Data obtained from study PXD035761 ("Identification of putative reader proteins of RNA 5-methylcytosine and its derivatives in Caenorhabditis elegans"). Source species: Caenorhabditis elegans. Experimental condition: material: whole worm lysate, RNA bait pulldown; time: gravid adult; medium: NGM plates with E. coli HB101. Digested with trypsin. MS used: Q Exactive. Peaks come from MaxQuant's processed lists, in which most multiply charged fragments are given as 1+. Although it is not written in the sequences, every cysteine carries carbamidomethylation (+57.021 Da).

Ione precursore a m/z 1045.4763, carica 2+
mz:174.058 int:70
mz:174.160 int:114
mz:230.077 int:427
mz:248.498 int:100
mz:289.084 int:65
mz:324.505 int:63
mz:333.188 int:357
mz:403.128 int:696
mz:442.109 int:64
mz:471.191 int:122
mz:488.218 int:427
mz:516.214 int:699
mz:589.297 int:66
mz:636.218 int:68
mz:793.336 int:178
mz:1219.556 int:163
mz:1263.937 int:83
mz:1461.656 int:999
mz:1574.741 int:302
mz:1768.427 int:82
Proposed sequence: [+42.0106]-MDNIIGGQAQQVEDTDGTR - 90%
Molecular formula: C83H136N26O35S; Monoisotopic mass: 2088.9382 Da; Mass error: -0.1 ppm; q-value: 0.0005; Protein's organism: Caenorhabditis elegans; Neutral mass: 2088.938 Da; Order not fixed by the main ion series: G6-Q8, A9-V12, E13-D16, G17-R19
Annotation: 174.06 b(1); 230.08 int. DN; 289.08 b(2); 333.19 y(3); 403.13 b(3); 488.22 a(4); 516.21 b(4); 793.34 y(7); 1219.56 y(11); 1461.66 y(14); 1574.74 y(15)